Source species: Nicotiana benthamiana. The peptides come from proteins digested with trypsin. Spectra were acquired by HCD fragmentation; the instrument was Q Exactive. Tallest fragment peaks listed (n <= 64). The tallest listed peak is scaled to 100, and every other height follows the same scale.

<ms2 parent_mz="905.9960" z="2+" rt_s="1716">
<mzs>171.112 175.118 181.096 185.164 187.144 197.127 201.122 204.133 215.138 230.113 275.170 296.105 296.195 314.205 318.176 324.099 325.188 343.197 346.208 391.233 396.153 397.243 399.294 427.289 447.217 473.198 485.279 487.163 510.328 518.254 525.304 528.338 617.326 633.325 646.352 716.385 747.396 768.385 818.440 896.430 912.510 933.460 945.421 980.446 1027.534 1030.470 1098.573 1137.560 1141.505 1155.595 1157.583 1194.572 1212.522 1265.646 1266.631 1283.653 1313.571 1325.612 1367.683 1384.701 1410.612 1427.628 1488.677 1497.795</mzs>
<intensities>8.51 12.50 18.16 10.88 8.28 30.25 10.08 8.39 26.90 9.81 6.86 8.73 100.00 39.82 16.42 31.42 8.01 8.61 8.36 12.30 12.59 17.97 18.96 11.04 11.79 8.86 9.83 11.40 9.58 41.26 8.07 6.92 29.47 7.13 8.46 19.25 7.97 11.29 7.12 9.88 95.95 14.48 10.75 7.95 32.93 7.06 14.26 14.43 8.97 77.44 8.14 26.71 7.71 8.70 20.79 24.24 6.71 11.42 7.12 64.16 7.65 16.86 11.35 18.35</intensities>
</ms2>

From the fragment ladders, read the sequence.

Precursor: m/z 905.9960; charge: 2+; neutral mass: 1809.977 Da.

For the y series, read from the C-terminus and start from water plus a proton (19.018):
y2 204.133: +185.115 = perhaps G + K (order unknown)
y3 318.176: +114.043 = N
y4 447.217: +129.041 = E
y5 518.254: +71.037 = A
y6 617.326: +99.072 = V
y7 716.385: +99.059 = V
y9 912.510: +196.125 = perhaps P + V (order unknown)
y10 1027.534: +115.024 = D
y11 1098.573: +71.039 = A
y12 1155.595: +57.022 = G
y13 1283.653: +128.058 = Q
y14 1384.701: +101.048 = T
y15 1497.795: +113.094 = L/I
Spacing between the final y ion and MH+: 313.19 = a stretch that the mass alone does not identify

b-ion series, N-terminus onward, starting at 1.007 (a proton):
b2 215.138: +214.131 = perhaps L/I + T (order unknown)
b3 314.205: +99.067 = V
b4 427.289: +113.084 = L/I
b5 528.338: +101.049 = T

Sequence with mass gaps: (214.131 Da)VLTQGAD(196.125 Da)VVAEN(185.115 Da). I and L are not distinguished.

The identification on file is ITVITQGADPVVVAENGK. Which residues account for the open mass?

214.131: IT, 214.132 by calculation
196.125: PV, 196.121 by calculation
185.115: GK, 185.116 by calculation
The whole peptide comes to 1809.984 Da, against 1809.977 measured.

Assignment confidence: secure, 99%
Peaks accounted for: b3-H2O+ at 296.195, y9+ at 912.510, y12+ at 1155.595, y14+ at 1384.701, y5+ at 518.254, b3+ at 314.205, y10+ at 1027.534, b2-H2O+ at 197.127, y6+ at 617.326, b2+ at 215.138, y13+ at 1283.653, y13-NH3+ at 1266.631, y7+ at 716.385, a4+ at 399.294, y15+ at 1497.795, y3+ at 318.176, y11+ at 1098.573, y4+ at 447.217, b4+ at 427.289, internal-TV at 201.122, internal-TQ at 230.113, b5-H2O+ at 510.328, y13-H2O+ at 1265.646, internal-ITQ at 343.197, internal-VA at 171.112, y2+ at 204.133, a2+ at 187.144, internal-ITQ-H2O at 325.188, y13-H2O++ at 633.325, y14-NH3+ at 1367.683, b5+ at 528.338